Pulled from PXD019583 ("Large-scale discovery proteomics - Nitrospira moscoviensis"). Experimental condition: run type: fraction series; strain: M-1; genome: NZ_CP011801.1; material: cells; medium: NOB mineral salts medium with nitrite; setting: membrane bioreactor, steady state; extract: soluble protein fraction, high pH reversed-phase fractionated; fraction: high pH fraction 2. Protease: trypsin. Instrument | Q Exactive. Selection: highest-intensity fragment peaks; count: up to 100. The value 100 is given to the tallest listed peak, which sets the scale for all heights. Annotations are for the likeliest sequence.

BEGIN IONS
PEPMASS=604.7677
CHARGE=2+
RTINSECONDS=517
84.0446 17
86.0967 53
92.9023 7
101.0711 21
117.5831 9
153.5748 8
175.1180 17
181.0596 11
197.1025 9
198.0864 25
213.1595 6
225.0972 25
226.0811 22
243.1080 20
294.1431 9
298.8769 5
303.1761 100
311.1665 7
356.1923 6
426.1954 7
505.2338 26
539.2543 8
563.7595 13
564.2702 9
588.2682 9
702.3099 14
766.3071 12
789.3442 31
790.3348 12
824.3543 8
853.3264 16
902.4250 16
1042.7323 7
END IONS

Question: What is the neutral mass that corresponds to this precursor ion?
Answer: 1207.521 Da = 2 × (m/z − 1.00728).

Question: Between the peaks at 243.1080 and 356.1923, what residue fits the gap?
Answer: Gap 113.0843: leucine or isoleucine (L/I), residue mass 113.0841.

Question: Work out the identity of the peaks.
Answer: 175.1180 (y(1)+); 303.1761 (y(2)+); 505.2338 (y(4)+); 766.3071 (y(6)+); 243.1080 (b(2)+); 356.1923 (b(3)+); 588.2682 (y(5)-CH4SO+); 702.3099 (y(6)-CH4SO+); 789.3442 (y(7)-CH4SO+); 902.4250 (y(8)-CH4SO+); 225.0972 (b(2)-H2O+); 226.0811 (b(2)-NH3+); 426.1954 (b(4)-NH3+); 539.2543 (b(5)-H2O+); 101.0711 (a(1)+); 84.0446 (imm(Q-NH3)); 86.0967 (imm(L/I))

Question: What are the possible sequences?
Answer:
1) QNLSNM[+15.9949]SDQR, 0.99

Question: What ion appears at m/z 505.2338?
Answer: m/z 505.2338 is identified as y(4)+, representing the last 4 residues (SDQR), charge 1+.